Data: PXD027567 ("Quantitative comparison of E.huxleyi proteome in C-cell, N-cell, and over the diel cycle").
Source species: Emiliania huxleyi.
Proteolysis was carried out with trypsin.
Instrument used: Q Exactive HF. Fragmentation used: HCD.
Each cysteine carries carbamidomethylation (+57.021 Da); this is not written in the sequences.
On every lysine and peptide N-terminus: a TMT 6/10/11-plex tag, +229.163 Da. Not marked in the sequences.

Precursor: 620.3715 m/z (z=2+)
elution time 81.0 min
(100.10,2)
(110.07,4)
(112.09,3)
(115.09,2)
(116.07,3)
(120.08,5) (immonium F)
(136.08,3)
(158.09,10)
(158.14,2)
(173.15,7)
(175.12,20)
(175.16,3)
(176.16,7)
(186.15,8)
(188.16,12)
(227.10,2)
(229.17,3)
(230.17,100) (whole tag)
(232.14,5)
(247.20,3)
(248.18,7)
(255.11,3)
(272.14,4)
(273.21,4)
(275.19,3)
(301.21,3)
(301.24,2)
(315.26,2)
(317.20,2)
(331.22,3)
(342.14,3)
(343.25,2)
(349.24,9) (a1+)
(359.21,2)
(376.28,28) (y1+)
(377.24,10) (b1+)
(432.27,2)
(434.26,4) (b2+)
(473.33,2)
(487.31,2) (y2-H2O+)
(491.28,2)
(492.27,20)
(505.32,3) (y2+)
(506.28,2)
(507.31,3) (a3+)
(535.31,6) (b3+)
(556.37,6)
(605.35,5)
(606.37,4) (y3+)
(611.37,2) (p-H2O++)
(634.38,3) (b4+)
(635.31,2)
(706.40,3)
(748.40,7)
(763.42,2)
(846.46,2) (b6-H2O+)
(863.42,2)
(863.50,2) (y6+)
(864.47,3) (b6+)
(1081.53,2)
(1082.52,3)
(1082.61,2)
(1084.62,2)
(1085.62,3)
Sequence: FGTVTEK (0.99)
Modifications: only the fixed ones
Monoisotopic mass: 1238.7276 Da
Mass error: +0.7 ppm
Protein match: N-acetyltransferase domain-containing protein (EMIHUDRAFT_455437, R1DHI4)
Position in protein: 522-528
Neutral mass: 1238.728 Da